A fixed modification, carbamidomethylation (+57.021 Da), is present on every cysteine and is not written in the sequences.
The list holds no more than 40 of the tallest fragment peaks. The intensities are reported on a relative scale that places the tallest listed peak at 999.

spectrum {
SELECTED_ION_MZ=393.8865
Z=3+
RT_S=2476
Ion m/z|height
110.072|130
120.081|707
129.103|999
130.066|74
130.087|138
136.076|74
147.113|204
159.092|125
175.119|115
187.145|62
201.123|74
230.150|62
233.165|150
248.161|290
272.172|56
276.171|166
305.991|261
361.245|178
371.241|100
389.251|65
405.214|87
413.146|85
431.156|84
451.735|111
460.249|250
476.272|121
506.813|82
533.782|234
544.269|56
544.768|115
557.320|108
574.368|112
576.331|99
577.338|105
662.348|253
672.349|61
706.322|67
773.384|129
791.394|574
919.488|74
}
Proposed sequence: LFKEWN(deam)ITK
Est. probability: 99%
Modified residues: deamidation on N6
Chemical formula: C57H86N12O15
Monoisotopic mass: 1178.6336 Da
Error: +3.5 ppm
Explained intensity: 76%
Source protein: Cryptochrome-1 (CRY1, Q16526)
Position in protein: 87-95
Order taken from the database: none
Peak annotations: 120.081 -> immonium F, 129.103 -> y1-H2O, 130.087 -> y1-NH3, 147.113 -> y1, 159.092 -> immonium W, 230.150 -> y2-H2O, 233.165 -> a2, 248.161 -> y2, 276.171 -> internal FK, 361.245 -> y3, 371.241 -> b3-H2O, 389.251 -> b3, 405.214 -> internal FKE, 413.146 -> internal EWN(deam)-H2O, 431.156 -> internal EWN(deam), 451.735 -> y7-NH3²⁺, 460.249 -> y7²⁺, 476.272 -> y4, 533.782 -> y8²⁺, 662.348 -> y5, 773.384 -> y6-H2O, 791.394 -> y6, 919.488 -> y7

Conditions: In terms of species, the sample is from Homo sapiens. Cleaved with trypsin. The experiment used HCD for fragmentation.